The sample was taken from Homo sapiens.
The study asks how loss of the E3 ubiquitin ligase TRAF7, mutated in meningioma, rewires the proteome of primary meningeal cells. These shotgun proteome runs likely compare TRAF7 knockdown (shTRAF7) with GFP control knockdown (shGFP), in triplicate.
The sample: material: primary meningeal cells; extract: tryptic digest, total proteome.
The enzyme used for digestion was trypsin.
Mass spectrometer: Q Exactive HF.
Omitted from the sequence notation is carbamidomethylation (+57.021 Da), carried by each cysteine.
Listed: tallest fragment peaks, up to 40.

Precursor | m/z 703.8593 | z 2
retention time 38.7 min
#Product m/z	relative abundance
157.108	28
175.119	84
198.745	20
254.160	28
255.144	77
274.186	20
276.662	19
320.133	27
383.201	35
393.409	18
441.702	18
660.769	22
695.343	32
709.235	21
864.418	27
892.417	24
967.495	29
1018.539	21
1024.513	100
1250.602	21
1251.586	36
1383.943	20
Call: RPEGPGAQAPSSPR - 90%
Mods: none
Monoisotopic mass: 1405.7062 Da
Precursor error: -1.5 ppm
Matched intensity: 64%
Backbone bonds with an ion: 6 of 13
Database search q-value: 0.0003
From protein: Alpha-taxilin (TXLNA, P40222)
Residues: 504-517
Precursor neutral mass: 1405.704 Da
Order taken from the database: P5-A9, P10-P13
Fragment matches: 157.108: y1-H2O | 175.119: y1 | 254.160: b2 | 255.144: y2-NH3 | 383.201: b3 | 695.343: p-NH3²⁺ | 864.418: b9 | 967.495: y10 | 1024.513: y11 | 1250.602: y13